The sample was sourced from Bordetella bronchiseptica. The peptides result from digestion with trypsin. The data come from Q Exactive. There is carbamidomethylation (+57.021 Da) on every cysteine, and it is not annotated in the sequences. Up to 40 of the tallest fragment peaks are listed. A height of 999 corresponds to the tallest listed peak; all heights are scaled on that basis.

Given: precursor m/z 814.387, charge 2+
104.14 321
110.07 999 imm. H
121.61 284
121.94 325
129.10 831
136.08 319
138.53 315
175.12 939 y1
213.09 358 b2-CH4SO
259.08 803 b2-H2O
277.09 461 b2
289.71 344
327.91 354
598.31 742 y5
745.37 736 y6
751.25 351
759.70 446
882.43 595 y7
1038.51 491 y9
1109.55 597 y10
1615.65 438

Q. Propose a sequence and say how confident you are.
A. EM[Oxidation]LEAGVHFGHQTR
Match confidence: very strong, 99%

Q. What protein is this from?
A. Small ribosomal subunit protein uS2 (rpsB, Q7WJ94), residues 6 to 19.

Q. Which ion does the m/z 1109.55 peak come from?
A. Assignment for m/z 1109.55: y10, i.e. the last 10 residues (AGVHFGHQTR), charge 1+.